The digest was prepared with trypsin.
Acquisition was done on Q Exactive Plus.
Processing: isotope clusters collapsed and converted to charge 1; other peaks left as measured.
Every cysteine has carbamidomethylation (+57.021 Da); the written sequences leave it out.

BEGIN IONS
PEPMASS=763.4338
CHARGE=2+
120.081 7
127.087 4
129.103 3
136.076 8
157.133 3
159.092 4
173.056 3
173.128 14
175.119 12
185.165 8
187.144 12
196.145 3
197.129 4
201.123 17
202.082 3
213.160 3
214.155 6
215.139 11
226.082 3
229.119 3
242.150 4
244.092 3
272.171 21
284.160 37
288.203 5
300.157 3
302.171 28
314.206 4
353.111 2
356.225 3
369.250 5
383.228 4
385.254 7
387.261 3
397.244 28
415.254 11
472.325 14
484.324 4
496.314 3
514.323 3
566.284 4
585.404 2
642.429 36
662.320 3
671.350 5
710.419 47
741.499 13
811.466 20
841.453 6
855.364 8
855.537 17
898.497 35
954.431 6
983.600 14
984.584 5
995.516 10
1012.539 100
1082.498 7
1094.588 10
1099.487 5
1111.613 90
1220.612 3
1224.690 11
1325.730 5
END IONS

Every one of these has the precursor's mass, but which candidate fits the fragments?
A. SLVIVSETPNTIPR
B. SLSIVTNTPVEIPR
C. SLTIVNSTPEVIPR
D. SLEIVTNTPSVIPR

C, that is, SLTIVNSTPEVIPR. The matched b and y ions number 5 for A, 7 for B, 15 for C and 6 for D.

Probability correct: 0.99
Fragment ions:
m/z 1012.539: y9
m/z 1111.613: y10
m/z 710.419: y6
m/z 284.160: b3-18
m/z 898.497: y8
m/z 302.171: b3
m/z 397.244: b4-18
m/z 272.171: y2
m/z 811.466: y7
m/z 201.123: b2
m/z 173.128: a2
m/z 187.144: LT-28 internal
m/z 175.119: y1
m/z 415.254: b4
m/z 1224.690: y11
m/z 215.139: LT internal
m/z 1094.588: y10-17
m/z 995.516: y9-17
m/z 185.165: IV-28 internal
m/z 385.254: y3
m/z 1325.730: y12
m/z 314.206: TIV internal
m/z 197.129: LT-18 internal
m/z 484.324: y4
m/z 387.261: a4
m/z 229.119: EV internal
m/z 514.323: b5
m/z 202.082: NS internal
m/z 496.314: b5-18
m/z 213.160: IV internal